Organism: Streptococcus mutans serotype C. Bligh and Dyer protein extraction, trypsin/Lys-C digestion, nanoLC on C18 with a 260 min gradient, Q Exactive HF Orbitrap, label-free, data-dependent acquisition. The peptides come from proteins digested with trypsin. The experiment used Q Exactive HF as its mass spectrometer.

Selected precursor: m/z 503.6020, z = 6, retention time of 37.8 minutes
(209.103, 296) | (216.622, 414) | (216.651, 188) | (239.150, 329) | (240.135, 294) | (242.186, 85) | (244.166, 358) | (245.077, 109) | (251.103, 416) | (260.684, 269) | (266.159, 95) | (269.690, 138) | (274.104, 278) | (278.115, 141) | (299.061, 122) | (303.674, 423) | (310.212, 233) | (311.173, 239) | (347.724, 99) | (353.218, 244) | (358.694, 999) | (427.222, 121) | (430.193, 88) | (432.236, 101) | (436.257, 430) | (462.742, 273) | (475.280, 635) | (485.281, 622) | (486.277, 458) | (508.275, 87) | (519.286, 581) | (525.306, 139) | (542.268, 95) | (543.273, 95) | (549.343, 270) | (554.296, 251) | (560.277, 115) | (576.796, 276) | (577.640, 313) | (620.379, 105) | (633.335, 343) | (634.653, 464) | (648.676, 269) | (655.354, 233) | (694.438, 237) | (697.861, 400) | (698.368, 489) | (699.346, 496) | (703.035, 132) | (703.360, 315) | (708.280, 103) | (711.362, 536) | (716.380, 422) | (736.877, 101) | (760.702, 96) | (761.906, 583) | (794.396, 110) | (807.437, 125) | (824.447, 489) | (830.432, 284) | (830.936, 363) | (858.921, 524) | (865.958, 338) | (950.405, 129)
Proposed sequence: QKPVLATGDYNVAHKEIDLAHPSSNRR 90%
Modifications: none
Molecular formula: C130H210N42O41
Error: +1.5 ppm
Share of listed intensity explained: 51%
Cleavages seen: 12 of 26
Assignments: 716.380 -> y6, 358.694 -> y6++, 427.222 -> y7++, 462.742 -> y8++, 519.286 -> y9++, 576.796 -> y10++, 633.335 -> y11++, 697.861 -> y12++, 761.906 -> y13++, 508.275 -> y13+++, 830.432 -> y14++, 865.958 -> y15++, 577.640 -> y15+++, 648.676 -> y17+++, 703.035 -> y18+++, 698.368 -> b19+++, 699.346 -> y6-NH3, 239.150 -> b2-H2O, 240.135 -> b2-NH3, 436.257 -> b4-NH3, 549.343 -> b5-NH3, 620.379 -> b6-NH3, 209.103 -> int AH, 266.159 -> int HK, 274.104 -> int TGD, 278.115 -> int YN, 310.212 -> int PVL, 542.268 -> int PSSNR, 830.936 -> y14++ isotope